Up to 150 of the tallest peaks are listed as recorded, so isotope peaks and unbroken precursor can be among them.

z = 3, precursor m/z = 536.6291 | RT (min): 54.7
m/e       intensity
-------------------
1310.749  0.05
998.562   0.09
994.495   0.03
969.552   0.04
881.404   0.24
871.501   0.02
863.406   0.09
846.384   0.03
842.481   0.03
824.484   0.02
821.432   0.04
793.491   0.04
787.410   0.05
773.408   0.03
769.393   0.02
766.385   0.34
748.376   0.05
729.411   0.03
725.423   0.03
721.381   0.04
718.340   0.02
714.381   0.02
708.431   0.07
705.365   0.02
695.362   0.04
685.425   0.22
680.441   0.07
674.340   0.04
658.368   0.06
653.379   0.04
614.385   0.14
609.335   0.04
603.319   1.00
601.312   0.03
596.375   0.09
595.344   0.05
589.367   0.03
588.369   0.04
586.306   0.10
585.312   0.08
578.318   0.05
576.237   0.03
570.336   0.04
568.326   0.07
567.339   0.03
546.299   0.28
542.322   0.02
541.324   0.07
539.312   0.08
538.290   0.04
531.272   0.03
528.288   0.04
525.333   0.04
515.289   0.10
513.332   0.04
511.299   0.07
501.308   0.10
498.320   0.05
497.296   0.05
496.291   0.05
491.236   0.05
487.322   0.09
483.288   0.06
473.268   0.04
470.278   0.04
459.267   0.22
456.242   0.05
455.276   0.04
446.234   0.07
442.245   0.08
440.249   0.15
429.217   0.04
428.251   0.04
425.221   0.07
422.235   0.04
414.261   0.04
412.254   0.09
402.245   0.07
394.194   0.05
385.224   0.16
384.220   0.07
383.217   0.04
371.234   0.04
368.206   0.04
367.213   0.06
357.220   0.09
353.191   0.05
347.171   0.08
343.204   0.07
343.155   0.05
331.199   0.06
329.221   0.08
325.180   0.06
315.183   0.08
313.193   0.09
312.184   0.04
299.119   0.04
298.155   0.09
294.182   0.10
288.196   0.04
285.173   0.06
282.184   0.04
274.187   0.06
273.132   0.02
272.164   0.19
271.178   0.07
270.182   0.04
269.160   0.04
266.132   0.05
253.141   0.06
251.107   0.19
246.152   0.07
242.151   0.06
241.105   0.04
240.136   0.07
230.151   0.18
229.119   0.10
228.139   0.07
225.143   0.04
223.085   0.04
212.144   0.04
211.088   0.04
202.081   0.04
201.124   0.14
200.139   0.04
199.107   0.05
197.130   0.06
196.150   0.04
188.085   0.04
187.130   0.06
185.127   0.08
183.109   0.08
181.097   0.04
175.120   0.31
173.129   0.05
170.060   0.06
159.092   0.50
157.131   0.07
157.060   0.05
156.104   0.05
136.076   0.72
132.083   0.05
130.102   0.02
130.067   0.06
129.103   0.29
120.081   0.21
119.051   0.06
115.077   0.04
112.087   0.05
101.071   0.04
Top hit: TKTVALLDYGSGNLR
Assignment confidence: near certain
Lower-ranked matches: none
Explained intensity: 43%
Neutral mass: 1606.865 Da
Order not fixed by the main ion series: T1-K2, V4-A5, N13-L14
Matched peaks: Imm-R-NH3 at 112.087, Imm-Y at 136.076, int(TV-CO) at 173.129, y1 at 175.120, int(AL) at 185.127, int(TV) at 201.124, int(GSG) at 202.081, int(LD) at 229.119, b2 at 230.151, b5-H2O^2 at 242.151, y2-NH3 at 271.178, b3-H2O at 313.193, int(KTV) at 329.221, b3 at 331.199, y3-NH3 at 385.224, y3 at 402.245, b4-H2O at 412.254, y4-NH3 at 442.245, y4 at 459.267, b5-H2O at 483.288, b5 at 501.308, y5-H2O at 528.288, y5 at 546.299, y6-H2O at 585.312, y6-NH3 at 586.306, b6-H2O at 596.375, y6 at 603.319, b6 at 614.385, y7-H2O at 748.376, y7 at 766.385, b8-H2O at 824.484, y8-H2O at 863.406, y8 at 881.404, y9 at 994.495

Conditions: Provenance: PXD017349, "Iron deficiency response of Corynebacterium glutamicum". The sample derives from Corynebacterium glutamicum ATCC 13032. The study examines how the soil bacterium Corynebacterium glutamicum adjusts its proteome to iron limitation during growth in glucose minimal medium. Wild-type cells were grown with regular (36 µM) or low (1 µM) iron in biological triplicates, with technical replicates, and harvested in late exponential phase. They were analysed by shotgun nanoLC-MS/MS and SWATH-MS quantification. Sample conditions: strain: ATCC 13032; genotype: wild type; material: cells; medium: glucose minimal medium; time: late exponential phase; treatment: regular iron; dose: 36 µM iron. Proteins were proteolysed with trypsin. MS instrument: TripleTOF 6600.